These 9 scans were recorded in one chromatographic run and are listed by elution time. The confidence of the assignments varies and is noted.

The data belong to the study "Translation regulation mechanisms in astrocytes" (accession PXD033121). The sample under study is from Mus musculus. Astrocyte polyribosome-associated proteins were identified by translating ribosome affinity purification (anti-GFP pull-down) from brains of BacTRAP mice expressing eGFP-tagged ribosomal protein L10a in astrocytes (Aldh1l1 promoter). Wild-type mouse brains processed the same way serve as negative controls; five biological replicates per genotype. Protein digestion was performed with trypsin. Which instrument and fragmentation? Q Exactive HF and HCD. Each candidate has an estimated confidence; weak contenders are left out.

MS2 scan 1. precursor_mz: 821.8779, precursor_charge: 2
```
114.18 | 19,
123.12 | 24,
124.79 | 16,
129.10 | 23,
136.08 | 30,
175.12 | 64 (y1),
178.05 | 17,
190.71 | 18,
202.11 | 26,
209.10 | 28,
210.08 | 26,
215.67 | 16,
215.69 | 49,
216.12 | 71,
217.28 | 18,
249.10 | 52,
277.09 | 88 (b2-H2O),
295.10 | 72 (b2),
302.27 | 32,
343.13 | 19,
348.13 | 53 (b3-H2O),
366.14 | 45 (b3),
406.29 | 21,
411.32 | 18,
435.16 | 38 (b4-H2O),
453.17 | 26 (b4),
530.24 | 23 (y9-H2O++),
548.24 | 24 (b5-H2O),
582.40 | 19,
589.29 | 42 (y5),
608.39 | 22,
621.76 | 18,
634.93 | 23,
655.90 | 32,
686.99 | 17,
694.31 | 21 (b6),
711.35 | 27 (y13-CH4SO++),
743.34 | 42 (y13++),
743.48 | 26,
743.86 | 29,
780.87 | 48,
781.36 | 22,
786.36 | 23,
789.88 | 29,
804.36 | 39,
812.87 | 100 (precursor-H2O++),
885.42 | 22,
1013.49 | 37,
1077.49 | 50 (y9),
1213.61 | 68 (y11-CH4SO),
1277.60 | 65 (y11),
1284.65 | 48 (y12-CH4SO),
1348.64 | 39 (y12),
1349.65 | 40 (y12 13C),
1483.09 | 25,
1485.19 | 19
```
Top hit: [+42.0106]-DHASIQM[+15.9949]NVAEVDR
Posterior probability: 85%
Other candidates: another sequence or form [15%]

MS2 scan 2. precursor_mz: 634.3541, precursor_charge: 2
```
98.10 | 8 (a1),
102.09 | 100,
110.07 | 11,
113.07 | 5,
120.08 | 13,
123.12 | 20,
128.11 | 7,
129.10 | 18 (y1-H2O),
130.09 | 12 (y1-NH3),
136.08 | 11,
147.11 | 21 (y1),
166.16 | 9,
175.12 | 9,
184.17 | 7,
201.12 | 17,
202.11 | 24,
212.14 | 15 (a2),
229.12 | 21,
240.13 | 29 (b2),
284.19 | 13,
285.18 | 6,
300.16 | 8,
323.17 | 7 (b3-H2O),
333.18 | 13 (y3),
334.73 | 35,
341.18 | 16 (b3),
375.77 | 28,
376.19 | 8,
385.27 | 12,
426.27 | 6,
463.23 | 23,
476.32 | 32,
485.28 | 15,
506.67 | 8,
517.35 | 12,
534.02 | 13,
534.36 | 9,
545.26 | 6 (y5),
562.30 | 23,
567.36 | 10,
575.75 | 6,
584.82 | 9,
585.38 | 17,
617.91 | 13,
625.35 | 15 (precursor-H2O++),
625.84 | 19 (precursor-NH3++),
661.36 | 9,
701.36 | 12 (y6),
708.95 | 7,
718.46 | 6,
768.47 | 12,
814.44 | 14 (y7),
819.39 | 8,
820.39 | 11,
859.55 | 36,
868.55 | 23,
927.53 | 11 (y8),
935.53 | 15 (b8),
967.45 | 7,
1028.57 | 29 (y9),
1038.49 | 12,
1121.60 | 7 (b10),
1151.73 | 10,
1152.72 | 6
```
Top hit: [+26.0157]-VNTLIRPDGEK
Posterior probability: 50%
Other candidates: another sequence or form [50%]

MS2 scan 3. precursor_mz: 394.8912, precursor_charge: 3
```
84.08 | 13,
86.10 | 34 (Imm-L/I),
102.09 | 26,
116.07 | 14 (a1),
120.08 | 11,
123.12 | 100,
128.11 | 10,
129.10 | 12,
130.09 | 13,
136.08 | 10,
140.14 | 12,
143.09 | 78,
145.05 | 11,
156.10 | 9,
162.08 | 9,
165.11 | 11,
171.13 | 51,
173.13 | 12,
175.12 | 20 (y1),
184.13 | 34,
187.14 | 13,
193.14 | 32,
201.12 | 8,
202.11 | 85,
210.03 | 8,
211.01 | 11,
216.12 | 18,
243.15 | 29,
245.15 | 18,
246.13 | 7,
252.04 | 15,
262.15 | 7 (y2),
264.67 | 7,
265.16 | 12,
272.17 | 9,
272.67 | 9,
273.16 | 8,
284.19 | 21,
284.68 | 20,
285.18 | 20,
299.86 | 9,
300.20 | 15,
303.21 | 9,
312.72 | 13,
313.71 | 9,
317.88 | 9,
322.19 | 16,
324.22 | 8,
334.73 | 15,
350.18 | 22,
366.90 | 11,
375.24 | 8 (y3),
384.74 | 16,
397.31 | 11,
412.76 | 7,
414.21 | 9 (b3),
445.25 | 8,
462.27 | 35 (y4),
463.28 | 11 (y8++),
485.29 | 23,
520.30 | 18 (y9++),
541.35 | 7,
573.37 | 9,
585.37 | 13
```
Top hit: [+42.0106]-TNRPPLSLSR
Posterior probability: 35%
Other candidates: another sequence or form [65%]

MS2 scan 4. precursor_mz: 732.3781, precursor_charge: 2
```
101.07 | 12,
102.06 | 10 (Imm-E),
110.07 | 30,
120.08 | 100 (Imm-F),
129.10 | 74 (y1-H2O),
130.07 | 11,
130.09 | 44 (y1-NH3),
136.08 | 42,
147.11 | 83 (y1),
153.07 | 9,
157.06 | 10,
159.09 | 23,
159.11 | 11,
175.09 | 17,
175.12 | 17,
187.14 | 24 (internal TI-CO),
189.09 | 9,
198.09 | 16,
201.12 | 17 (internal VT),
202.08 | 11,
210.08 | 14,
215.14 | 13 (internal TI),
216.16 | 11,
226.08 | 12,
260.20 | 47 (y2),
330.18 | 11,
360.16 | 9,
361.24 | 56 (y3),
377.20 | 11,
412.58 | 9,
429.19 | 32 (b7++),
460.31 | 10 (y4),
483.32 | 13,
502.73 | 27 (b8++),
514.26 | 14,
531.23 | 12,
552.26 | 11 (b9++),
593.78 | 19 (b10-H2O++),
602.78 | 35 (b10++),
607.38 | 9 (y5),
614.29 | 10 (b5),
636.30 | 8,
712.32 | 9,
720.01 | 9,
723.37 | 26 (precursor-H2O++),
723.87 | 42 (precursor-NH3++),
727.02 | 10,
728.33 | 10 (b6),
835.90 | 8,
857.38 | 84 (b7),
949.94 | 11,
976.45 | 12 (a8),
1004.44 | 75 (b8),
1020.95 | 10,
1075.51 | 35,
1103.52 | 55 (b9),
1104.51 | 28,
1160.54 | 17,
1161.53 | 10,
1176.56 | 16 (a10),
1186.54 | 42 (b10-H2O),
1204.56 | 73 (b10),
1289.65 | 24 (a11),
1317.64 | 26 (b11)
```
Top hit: [+42.0106]-RTNAENEFVTIK
Posterior probability: 40%
Other candidates: another sequence or form [60%]

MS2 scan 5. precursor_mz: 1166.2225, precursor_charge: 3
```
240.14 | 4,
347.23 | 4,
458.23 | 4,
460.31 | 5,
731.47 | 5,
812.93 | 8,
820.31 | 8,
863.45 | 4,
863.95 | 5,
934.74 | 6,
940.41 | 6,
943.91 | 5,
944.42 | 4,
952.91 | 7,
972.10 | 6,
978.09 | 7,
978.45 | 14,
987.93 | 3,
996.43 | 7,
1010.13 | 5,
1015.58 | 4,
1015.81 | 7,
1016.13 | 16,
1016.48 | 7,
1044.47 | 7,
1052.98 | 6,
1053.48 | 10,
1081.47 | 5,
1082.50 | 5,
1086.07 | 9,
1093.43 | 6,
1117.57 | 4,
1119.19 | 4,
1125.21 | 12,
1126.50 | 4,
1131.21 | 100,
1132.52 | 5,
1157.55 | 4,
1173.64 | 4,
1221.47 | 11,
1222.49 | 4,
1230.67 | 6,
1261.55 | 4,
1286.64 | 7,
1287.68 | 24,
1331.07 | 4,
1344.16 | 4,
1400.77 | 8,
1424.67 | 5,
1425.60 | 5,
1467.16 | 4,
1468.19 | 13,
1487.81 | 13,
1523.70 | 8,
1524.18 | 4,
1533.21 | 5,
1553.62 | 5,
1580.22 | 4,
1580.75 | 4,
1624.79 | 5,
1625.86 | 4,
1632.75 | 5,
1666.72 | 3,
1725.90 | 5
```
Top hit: not identified

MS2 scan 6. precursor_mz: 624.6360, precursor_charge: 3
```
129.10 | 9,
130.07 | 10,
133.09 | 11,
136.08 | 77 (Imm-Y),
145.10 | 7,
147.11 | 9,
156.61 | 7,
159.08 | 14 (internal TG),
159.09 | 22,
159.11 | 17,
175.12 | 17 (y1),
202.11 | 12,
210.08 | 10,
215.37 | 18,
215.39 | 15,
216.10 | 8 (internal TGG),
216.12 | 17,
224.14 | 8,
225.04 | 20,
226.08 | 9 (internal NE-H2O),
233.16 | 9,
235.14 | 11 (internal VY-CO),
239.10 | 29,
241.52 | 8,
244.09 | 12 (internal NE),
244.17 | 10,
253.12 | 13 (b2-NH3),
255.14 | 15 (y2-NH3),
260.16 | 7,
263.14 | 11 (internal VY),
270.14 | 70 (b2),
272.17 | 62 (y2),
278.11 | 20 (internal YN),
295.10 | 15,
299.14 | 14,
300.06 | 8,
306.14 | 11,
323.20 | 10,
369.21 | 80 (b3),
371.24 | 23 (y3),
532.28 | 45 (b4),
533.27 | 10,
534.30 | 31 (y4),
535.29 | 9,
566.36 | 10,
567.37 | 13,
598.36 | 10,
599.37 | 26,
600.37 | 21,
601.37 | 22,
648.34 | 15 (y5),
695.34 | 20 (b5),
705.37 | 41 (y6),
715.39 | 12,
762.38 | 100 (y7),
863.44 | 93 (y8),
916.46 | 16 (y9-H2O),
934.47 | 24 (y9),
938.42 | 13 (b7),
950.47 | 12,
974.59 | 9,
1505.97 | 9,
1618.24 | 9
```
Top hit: [+42.0106]-INVYYNEATGGNYVPR
Posterior probability: 90%

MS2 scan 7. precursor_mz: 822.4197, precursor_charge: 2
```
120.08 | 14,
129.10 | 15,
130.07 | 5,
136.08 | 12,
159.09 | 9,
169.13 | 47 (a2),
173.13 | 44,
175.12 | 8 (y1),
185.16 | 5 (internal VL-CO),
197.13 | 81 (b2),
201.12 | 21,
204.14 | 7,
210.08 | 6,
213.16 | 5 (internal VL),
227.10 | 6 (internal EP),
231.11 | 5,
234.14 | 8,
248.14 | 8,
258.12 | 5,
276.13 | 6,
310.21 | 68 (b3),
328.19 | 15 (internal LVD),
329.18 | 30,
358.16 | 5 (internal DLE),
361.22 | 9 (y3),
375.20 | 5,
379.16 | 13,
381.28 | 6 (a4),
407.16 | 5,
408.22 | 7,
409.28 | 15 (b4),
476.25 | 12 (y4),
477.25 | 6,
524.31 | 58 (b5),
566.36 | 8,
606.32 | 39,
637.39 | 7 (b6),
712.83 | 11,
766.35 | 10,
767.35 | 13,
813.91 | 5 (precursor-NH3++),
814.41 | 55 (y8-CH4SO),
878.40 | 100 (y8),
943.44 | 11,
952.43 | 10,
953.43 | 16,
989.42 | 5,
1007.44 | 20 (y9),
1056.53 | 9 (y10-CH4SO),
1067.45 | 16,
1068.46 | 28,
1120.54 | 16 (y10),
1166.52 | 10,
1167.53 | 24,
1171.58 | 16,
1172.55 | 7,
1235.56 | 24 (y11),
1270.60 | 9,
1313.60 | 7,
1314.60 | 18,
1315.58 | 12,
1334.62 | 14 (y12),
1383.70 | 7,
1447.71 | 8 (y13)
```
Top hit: [+26.0157]-AVLVDLEPGTM[+15.9949]DSVR
Posterior probability: 60%
Other candidates: [+26.0157]-AVLVDLEP[+15.9949]GTMDSVR [25%]
The site of the modification is ambiguous.

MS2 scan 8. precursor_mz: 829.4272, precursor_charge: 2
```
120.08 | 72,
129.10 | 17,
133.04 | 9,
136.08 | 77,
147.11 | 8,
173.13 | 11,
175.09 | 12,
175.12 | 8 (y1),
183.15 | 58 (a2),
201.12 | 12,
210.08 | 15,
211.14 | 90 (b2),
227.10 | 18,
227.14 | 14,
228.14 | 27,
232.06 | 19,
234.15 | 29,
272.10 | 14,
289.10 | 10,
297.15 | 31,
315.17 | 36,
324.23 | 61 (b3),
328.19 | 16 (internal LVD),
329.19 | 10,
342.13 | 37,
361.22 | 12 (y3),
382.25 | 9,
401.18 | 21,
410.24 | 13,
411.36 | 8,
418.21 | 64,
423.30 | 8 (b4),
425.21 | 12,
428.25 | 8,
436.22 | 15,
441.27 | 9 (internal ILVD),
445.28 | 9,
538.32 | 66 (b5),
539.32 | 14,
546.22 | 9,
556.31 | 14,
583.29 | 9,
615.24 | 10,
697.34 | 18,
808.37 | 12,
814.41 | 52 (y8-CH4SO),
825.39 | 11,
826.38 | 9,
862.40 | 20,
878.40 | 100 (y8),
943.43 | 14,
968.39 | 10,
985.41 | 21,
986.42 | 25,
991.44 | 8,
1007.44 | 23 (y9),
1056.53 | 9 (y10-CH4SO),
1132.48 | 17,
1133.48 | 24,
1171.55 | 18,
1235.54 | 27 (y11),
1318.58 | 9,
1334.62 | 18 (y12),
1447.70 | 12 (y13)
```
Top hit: [+26.0157]-AILVDLEPGTM[+15.9949]DSVR
Posterior probability: 65%
Other candidates: [+26.0157]-AILVDLEP[+15.9949]GTMDSVR [25%]
The site of the modification is ambiguous.

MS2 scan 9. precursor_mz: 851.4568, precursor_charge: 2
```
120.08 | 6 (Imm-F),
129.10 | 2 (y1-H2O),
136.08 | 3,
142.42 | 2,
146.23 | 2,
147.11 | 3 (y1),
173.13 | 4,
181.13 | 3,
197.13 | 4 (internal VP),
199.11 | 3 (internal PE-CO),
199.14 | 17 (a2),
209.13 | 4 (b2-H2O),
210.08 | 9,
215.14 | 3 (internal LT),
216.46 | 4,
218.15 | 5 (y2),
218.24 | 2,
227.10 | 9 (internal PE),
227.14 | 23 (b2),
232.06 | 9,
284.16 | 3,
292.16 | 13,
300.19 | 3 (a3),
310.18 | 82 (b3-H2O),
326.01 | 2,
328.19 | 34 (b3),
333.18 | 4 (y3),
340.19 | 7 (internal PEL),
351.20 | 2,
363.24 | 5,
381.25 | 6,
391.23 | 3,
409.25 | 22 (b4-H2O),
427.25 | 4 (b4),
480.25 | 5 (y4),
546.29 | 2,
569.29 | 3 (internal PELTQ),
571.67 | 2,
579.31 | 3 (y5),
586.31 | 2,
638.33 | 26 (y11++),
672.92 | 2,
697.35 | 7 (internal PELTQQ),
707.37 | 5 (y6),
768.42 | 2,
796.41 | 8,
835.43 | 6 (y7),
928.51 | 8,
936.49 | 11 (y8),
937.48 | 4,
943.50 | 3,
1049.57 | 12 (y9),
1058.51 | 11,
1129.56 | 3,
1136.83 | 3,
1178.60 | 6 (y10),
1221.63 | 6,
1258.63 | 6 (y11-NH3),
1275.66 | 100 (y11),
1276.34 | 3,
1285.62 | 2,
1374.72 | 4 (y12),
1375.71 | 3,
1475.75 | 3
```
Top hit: [+42.0106]-ALTVPELTQQVFDAK
Posterior probability: 85%
Other candidates: another sequence or form [15%]